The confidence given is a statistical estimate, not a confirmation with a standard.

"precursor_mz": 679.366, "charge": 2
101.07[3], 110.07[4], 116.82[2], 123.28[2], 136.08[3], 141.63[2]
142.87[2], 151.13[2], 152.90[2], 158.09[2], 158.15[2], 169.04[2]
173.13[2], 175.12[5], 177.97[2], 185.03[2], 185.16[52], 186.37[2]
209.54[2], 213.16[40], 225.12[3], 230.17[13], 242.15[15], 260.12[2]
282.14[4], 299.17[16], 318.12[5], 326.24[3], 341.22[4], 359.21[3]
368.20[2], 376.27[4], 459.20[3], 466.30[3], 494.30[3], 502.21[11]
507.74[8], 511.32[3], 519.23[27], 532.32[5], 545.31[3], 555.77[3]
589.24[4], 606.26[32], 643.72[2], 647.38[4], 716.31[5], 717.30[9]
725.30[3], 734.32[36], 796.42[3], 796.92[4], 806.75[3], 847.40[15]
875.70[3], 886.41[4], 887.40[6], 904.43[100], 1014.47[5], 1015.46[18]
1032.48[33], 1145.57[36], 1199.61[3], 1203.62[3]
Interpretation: LVLQGLQSPSC(cam)R
Assignment confidence: firm
Modifications: carbamidomethylation on C11 | Theoretical neutral mass: 1356.7184 Da | Cleavages seen: 8 of 11 | Neutral mass: 1356.717 Da
What each peak is:
101.07[3] "Q immonium", 110.07[4] "unassigned", 116.82[2] "unassigned", 123.28[2] "unassigned", 136.08[3] "unassigned", 141.63[2] "unassigned"
142.87[2] "unassigned", 151.13[2] "unassigned", 152.90[2] "unassigned", 158.09[2] "y1-NH3", 158.15[2] "unassigned", 169.04[2] "unassigned"
173.13[2] "unassigned", 175.12[5] "y1", 177.97[2] "unassigned", 185.03[2] "unassigned", 185.16[52] "a2", 186.37[2] "unassigned"
209.54[2] "unassigned", 213.16[40] "b2", 225.12[3] "unassigned", 230.17[13] "unassigned", 242.15[15] "internal-LQ", 260.12[2] "unassigned"
282.14[4] "unassigned", 299.17[16] "internal-LQG", 318.12[5] "y2-NH3", 326.24[3] "b3", 341.22[4] "internal-VLQ", 359.21[3] "unassigned"
368.20[2] "unassigned", 376.27[4] "unassigned", 459.20[3] "unassigned", 466.30[3] "unassigned", 494.30[3] "b5-NH3", 502.21[11] "y4-NH3"
507.74[8] "y9-H2O 2+", 511.32[3] "b5", 519.23[27] "y4", 532.32[5] "unassigned", 545.31[3] "unassigned", 555.77[3] "unassigned"
589.24[4] "y5-NH3", 606.26[32] "y5", 643.72[2] "unassigned", 647.38[4] "unassigned", 716.31[5] "y6-H2O", 717.30[9] "y6-NH3"
725.30[3] "unassigned", 734.32[36] "y6", 796.42[3] "unassigned", 796.92[4] "unassigned", 806.75[3] "unassigned", 847.40[15] "y7"
875.70[3] "unassigned", 886.41[4] "y8-H2O", 887.40[6] "y8-NH3", 904.43[100] "y8", 1014.47[5] "y9-H2O", 1015.46[18] "y9-NH3"
1032.48[33] "y9", 1145.57[36] "y10", 1199.61[3] "unassigned", 1203.62[3] "unassigned"

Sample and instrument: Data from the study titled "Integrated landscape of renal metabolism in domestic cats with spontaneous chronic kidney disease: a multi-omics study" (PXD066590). Sampled organism(s): Felis catus. Sample details: material: kidney cortex. Digestion protease: trypsin. Mass spectrometer used: Orbitrap Fusion Lumos.